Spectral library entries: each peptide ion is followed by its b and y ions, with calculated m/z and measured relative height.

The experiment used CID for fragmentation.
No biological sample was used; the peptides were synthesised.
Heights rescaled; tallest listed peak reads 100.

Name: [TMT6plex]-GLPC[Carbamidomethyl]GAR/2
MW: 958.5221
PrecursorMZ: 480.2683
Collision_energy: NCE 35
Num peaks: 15
175.1190 48 y1
232.1077 3 y4^2+
246.1561 9 y2
280.6341 5 y5^2+
287.1917 28 b1
303.1775 18 y3
337.1761 3 y6^2+
400.2757 100 b2
463.2082 73 y4
497.3285 5 b3
560.2609 77 y5
657.3591 34 b4
673.3450 14 y6
714.3806 46 b5
785.4177 70 b6

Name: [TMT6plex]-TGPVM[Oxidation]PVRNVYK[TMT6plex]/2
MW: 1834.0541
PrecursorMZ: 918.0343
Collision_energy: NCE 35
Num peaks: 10
376.2757 75 y1
539.3391 50 y2
584.3605 50 b4
648.8684 25 b10^2+
731.3959 25 b5
752.4504 50 y4
752.9290 25 y11^2+
908.5515 100 y5
1104.6727 75 y7
1459.7928 25 b11

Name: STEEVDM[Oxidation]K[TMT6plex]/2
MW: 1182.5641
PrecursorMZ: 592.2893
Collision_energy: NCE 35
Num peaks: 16
189.0870 1 b2
318.1296 1 b3
369.2069 4 y4^2+
376.2757 29 y1
433.7282 10 y5^2+
447.1722 15 b4
498.2495 20 y6^2+
523.3112 26 y2
546.2406 41 b5
548.7733 15 y7^2+
638.3381 100 y3
661.2675 13 b6
737.4065 40 y4
808.3029 7 b7
866.4491 19 y5
995.4917 3 y6

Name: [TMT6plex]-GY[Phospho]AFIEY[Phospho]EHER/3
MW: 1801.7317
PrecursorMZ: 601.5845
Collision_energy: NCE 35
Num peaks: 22
175.1190 3 y1
221.1139 2 y3^2+
287.1917 2 b1
304.1616 9 y2
407.1500 23 y5^2+
441.2205 14 y3
471.6713 23 y6^2+
528.2133 45 y7^2+
530.2213 17 b2
570.2631 30 y4
637.2661 1 y9^2+
748.3268 100 b4
750.2960 19 b9^2+
758.7809 2 y10^2+
813.2927 40 y5
814.8173 30 b10^2+
861.4109 42 b5
942.3353 46 y6
990.4535 13 b6
1055.4193 4 y7
1233.4832 1 b7
1362.5258 2 b8

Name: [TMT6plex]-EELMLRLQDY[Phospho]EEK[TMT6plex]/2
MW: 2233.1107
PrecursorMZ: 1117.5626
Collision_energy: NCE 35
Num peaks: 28
359.2128 3 b1
376.2757 9 y1
488.2554 7 b2
505.3183 8 y2
560.7417 1 y6^2+
601.3395 6 b3
634.3609 3 y3
679.3710 3 b9^2+
732.3799 8 b4
751.8763 4 y9^2+
817.3965 2 y10^2+
845.4640 6 b5
873.9386 5 y11^2+
877.3906 63 y4
929.9284 16 b12^2+
938.4599 6 y12^2+
992.4175 8 y5
1001.5651 16 b6
1233.5602 9 y7
1242.7078 9 b8
1357.7347 100 b9
1389.6613 4 y8
1502.7454 3 y9
1600.7644 1 b10
1633.7858 2 y10
1729.8070 4 b11
1746.8699 4 y11
1858.8496 5 b12

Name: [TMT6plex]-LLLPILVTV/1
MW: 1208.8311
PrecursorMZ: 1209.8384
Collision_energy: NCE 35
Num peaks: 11
343.2543 2 b1
456.3383 25 b2
569.4224 61 b3
641.4232 8 y6
666.4752 4 b4
754.5073 3 y7
779.5592 30 b5
867.5914 6 y8
892.6433 58 b6
991.7117 87 b7
1092.7594 100 b8